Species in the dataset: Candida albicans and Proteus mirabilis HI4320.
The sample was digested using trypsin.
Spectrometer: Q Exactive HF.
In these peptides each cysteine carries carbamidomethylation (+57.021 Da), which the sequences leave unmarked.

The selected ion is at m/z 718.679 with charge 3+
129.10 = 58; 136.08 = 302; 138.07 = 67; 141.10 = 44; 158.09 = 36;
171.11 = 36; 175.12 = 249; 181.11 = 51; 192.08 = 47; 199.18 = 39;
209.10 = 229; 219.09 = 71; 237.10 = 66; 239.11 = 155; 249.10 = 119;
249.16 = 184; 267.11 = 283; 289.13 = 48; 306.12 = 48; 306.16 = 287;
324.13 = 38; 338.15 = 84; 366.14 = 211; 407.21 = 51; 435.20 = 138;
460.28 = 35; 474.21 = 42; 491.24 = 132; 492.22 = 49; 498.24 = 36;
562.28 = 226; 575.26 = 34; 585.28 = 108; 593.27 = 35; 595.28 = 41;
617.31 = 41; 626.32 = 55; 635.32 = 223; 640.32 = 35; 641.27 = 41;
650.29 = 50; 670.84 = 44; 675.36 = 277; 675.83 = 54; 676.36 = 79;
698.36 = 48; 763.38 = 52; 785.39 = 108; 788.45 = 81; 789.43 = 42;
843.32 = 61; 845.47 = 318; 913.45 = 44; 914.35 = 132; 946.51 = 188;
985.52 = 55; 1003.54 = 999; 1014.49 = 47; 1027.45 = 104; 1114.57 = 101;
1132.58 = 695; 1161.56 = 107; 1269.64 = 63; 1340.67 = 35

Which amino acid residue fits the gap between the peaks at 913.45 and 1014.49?
The step is 101.04; threonine (T) has residue mass 101.05 and matches it.

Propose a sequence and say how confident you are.
(pyro)-QYGTAHSDAILTQSISHADR, 0.99

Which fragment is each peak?
175.12 y1, 498.24 y4, 585.28 y5, 698.36 y6, 785.39 y7, 913.45 y8, 1014.49 y9, 641.27 b6, 843.32 b8, 914.35 b9, 1027.45 b10, 158.09 y1-NH3, 136.08 Imm-Y
Probable second peptide in the scan: YLGGEELSEAEIK [z=2] - 460.28 y4, 676.36 y6, 789.43 y7, 1161.56 y11